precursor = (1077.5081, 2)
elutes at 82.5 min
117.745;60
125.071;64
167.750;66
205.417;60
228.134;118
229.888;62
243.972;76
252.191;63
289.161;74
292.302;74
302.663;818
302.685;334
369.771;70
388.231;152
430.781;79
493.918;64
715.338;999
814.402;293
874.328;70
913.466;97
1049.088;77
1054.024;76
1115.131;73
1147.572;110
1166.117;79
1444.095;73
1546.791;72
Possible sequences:
1. NLATEEGYESFVVPDDVGGR [very likely, 90%]
Mods: none
Elemental formula: C93H140N24O35
Precursor error: +4.8 ppm
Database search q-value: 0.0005
Observed mass: 2153.002 Da
Residues the ladder does not order: N1-L2, A3-E9, S10-F11, V13-D16, G18-R20
Interpreted peaks: 228.134 = b2 | 289.161 = y3 | 388.231 = y4 | 814.402 = y8 | 913.466 = y9 | 1147.572 = y11

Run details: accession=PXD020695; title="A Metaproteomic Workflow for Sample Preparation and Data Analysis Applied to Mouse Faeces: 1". Methodological study of metaproteomics on mouse faeces, assessing sample preparation (with or without low speed centrifugation to remove debris) and data analysis strategies such as metagenome-derived versus single-organism databases and one- versus two-step searches. Metaproteome results are compared with metagenome taxonomy and function. Experimental condition: organism: mouse gut metagenome; material: faeces. Digested with trypsin. MS/MS on Q Exactive HF, fragmentation by HCD.